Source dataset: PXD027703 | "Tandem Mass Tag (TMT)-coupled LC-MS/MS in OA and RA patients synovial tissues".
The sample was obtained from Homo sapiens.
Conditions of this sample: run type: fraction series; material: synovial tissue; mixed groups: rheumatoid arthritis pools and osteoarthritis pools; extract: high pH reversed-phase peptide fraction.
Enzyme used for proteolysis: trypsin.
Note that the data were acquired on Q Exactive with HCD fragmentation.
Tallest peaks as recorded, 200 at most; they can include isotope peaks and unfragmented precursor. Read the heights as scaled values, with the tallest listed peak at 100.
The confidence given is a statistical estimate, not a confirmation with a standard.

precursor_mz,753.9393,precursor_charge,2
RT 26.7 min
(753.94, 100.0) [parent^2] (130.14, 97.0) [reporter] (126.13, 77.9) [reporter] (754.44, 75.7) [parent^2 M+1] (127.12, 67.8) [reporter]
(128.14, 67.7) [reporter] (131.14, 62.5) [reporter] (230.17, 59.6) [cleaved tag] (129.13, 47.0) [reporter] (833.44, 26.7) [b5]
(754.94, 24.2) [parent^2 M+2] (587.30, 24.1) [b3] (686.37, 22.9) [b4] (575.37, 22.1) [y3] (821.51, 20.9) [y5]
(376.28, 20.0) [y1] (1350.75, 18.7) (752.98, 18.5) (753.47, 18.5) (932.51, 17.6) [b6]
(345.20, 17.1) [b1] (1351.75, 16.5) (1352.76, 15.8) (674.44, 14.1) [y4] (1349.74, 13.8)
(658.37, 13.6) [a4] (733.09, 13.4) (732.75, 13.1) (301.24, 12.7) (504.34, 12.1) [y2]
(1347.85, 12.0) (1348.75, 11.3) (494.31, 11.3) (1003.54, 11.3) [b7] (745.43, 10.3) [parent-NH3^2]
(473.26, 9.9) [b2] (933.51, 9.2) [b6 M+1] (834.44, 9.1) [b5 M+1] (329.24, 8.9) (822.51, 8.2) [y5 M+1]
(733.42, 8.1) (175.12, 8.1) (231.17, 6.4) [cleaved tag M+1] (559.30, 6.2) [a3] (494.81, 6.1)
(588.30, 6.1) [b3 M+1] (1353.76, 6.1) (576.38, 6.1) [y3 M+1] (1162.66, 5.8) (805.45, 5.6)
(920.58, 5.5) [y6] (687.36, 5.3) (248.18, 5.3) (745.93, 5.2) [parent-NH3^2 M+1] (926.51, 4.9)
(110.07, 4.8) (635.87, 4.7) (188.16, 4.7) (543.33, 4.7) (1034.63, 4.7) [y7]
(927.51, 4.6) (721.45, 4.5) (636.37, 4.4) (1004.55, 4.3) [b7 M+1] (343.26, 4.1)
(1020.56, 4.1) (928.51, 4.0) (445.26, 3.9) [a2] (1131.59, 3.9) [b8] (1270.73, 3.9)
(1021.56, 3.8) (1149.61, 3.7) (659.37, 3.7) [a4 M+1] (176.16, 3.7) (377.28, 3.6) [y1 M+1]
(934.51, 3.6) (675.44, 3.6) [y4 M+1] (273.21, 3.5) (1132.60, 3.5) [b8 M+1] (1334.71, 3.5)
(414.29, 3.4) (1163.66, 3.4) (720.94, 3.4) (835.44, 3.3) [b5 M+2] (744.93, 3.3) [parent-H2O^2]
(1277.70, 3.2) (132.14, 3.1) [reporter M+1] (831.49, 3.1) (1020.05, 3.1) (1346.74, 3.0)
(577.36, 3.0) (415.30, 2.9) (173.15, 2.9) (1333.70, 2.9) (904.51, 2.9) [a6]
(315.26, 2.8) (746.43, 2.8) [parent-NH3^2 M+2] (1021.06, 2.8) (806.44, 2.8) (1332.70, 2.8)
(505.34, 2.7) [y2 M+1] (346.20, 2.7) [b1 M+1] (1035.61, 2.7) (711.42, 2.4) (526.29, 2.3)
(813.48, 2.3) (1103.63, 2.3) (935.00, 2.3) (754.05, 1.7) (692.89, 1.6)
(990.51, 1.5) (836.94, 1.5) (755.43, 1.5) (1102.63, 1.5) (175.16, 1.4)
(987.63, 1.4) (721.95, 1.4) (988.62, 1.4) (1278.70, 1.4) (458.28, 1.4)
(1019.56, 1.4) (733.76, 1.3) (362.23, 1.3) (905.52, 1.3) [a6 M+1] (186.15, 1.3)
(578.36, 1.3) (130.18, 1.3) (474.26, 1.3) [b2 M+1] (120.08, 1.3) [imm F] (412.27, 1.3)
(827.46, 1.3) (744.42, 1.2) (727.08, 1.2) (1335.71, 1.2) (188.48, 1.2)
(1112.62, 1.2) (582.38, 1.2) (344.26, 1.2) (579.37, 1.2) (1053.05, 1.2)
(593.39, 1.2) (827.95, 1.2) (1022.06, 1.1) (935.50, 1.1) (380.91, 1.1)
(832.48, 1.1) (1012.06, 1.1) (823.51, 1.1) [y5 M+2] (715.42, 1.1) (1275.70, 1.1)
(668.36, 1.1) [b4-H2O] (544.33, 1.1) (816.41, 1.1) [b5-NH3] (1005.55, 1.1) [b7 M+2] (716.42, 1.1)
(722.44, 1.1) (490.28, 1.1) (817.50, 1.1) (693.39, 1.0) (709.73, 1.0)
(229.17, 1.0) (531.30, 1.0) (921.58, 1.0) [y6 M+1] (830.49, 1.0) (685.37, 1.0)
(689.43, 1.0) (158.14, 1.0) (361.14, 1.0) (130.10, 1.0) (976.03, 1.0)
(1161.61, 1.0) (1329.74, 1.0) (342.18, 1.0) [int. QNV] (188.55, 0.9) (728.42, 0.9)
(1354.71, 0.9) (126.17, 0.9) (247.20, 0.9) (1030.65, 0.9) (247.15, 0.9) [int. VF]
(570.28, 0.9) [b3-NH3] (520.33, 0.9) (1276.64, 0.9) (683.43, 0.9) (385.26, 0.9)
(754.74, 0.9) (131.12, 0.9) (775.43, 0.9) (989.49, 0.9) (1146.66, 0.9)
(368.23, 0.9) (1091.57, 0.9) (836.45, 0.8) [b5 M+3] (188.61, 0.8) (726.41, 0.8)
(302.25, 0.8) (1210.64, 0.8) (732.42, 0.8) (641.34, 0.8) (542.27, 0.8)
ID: [+229.1629]-DQNVFVAQK[+229.1629] 0.99
Mods: a TMT 6/10/11-plex tag on the N-terminus and a TMT 6/10/11-plex tag on K9
Calculated mass: 1505.8608 Da
Bonds covered: 8 of 8
Protein match: Collagen alpha-3(VI) chain (COL6A3, P12111)
Protein positions: 1848-1856
Order taken from the database: none